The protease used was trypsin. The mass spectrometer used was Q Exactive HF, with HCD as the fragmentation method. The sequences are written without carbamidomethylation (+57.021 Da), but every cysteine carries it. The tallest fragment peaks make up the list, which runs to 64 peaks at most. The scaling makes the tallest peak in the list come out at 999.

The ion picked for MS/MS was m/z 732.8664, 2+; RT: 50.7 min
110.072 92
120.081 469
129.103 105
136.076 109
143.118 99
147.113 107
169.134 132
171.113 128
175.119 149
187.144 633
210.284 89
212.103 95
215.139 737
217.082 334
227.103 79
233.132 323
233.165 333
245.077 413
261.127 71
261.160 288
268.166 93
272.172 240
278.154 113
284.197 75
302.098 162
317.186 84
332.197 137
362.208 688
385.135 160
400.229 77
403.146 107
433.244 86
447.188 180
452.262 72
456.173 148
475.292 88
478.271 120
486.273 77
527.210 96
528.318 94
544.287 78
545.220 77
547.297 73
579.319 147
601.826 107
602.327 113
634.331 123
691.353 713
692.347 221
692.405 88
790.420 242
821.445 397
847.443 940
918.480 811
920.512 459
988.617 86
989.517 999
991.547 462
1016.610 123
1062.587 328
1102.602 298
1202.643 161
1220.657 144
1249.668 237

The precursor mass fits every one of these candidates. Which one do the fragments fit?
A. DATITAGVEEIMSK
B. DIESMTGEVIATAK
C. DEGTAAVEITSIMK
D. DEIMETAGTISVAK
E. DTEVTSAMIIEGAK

Candidate C, DEGTAAVEITSIMK. Count the b and y ions that match: 2 for A, 1 for B, 14 for C, 3 for D and 2 for E.

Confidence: firm
Explained peaks:
m/z 991.547: y9
m/z 920.512: y8
m/z 245.077: b2
m/z 821.445: y7
m/z 217.082: a2
m/z 1062.587: y10
m/z 302.098: b3
m/z 1202.643: y12-18
m/z 385.135: b4-18
m/z 456.173: b5-18
m/z 579.319: y5
m/z 1220.657: y12
m/z 478.271: y4
m/z 278.154: y2
m/z 602.327: y12-18^2 iso1
m/z 147.113: y1
m/z 403.146: b4
m/z 601.826: y12-18^2
m/z 129.103: y1-18
m/z 527.210: b6-18
m/z 692.405: y6
m/z 545.220: b6
m/z 261.127: y2-17
Probable co-eluting peptide: TIFIAAGVGSFQPR, charge 2, m/z 732.40; its peaks: y1 175.119, b2 215.139, y2 272.172, b3 362.208, y3 400.229, b4 475.292, y4 547.297, y5 634.331, y6 691.353, y7 790.420, y8 847.443, y9 918.480, y10 989.517, y11 1102.602, y12 1249.668